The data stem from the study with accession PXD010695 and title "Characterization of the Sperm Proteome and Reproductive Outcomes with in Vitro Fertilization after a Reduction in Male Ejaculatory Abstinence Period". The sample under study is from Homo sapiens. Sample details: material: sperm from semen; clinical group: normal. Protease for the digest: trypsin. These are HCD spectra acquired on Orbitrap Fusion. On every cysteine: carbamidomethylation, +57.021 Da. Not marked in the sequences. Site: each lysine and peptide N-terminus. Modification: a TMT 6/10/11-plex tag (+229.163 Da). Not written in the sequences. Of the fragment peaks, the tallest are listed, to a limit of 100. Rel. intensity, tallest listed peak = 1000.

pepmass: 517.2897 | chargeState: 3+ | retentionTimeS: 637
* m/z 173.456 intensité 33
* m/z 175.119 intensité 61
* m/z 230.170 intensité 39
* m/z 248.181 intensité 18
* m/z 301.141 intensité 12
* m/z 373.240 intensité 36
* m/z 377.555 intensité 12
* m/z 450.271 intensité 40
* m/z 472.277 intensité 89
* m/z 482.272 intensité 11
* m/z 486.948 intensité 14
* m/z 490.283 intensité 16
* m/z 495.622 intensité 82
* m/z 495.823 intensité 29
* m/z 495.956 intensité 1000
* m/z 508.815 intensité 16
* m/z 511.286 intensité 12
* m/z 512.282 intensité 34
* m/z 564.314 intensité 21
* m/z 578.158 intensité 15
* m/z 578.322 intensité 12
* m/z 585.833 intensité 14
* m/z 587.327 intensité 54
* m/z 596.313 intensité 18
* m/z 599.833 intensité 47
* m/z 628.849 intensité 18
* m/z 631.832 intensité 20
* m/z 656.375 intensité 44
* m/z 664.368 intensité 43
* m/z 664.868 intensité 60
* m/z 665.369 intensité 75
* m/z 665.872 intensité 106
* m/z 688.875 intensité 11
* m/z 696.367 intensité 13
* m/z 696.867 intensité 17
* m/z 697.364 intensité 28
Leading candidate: M(ox)NKDNNALR
Est. probability: 0.90
Modified residues: oxidation on M1 | Formula: C58[13C]8H114N18[15N]2O20S | Calculated mass: 1548.8448 Da | Intensity explained: 57% | Backbone bonds with an ion: 4 of 8 | Taxon: Homo sapiens
Peak assignments: 175.119 is y1; 230.170 is whole tag; 482.272 is b4^2+; 495.956 is p-64^3+; 511.286 is p-18^3+; 578.322 is y8-18^2+; 587.327 is y5; 596.313 is b6^2+; 631.832 is b7^2+